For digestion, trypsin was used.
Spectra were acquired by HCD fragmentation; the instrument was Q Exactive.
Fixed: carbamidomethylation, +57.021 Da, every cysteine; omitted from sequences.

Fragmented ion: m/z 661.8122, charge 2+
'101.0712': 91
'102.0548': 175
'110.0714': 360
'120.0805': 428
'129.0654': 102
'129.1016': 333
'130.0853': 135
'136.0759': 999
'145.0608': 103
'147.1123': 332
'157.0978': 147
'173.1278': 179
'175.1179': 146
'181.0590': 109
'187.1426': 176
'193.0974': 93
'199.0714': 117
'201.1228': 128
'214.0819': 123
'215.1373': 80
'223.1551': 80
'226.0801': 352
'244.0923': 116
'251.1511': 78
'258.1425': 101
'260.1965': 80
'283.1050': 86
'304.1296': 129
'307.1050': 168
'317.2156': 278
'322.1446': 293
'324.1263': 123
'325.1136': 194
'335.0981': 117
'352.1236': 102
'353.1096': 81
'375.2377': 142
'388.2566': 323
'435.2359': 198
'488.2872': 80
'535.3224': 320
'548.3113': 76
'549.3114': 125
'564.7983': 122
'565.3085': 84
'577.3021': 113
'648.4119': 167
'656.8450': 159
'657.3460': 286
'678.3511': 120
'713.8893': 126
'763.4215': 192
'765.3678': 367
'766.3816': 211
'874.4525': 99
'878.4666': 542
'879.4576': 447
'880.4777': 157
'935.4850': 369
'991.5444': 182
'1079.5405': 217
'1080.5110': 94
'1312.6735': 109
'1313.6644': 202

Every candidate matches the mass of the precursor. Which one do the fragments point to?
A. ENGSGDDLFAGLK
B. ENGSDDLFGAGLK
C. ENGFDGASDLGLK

A; ENGSGDDLFAGLK. Ion matches (b and y): 11 for A, 7 for B and 5 for C.

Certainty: 0.99
Annotation:
m/z 147.1123: y1
m/z 260.1965: y2
m/z 317.2156: y3
m/z 388.2566: y4
m/z 535.3224: y5
m/z 648.4119: y6
m/z 763.4215: y7
m/z 878.4666: y8
m/z 935.4850: y9
m/z 1079.5405: y11
m/z 244.0923: b2
m/z 129.1016: y1-H2O
m/z 130.0853: y1-NH3
m/z 226.0801: b2-H2O
m/z 283.1050: b3-H2O
m/z 102.0548: a1
m/z 120.0805: imm. F